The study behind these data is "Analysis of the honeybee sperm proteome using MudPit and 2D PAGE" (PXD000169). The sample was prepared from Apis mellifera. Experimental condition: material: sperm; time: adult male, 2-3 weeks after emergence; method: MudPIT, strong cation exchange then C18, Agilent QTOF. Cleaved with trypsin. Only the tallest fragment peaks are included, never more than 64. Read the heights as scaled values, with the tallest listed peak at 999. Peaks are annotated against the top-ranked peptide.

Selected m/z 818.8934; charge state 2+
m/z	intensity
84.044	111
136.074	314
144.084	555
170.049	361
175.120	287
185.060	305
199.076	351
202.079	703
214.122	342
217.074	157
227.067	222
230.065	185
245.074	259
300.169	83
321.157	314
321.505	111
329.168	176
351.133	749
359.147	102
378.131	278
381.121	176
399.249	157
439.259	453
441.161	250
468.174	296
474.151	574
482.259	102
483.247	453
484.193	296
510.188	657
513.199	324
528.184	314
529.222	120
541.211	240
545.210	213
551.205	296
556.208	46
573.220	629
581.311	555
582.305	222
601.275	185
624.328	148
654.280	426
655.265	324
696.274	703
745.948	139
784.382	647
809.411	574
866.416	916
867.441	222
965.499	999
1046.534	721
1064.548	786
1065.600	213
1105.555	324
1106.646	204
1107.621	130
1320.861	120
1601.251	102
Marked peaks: 175.120 -> y(1) +R; 581.311 -> y(5); 809.411 -> y(7) +ID; 866.416 -> y(8) +G; 965.499 -> y(9) +V; 483.247 -> y(9)^2; 1064.548 -> y(10) +V; 582.305 -> y(11)^2 +V; 245.074 -> b(2) +DE; 474.151 -> b(4) +DN; 573.220 -> b(5) +V; 321.157 -> y(2)-NH3; 1046.534 -> y(10)-H2O; 227.067 -> b(2)-H2O; 556.208 -> b(5)-NH3; 654.280 -> b(6)-H2O; 655.265 -> b(6)-NH3; 217.074 -> a(2); 545.210 -> a(5); 214.122 -> internal-NV; 84.044 -> imm E-H2O; 136.074 -> imm Y
Possible sequences:
- DEDNVVVGIDGSVYR, probability 0.99
Intensity explained: 47% | Cleavages seen: 8 of 14 | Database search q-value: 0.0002 | Taxon: Apis mellifera | Measured neutral mass: 1635.772 Da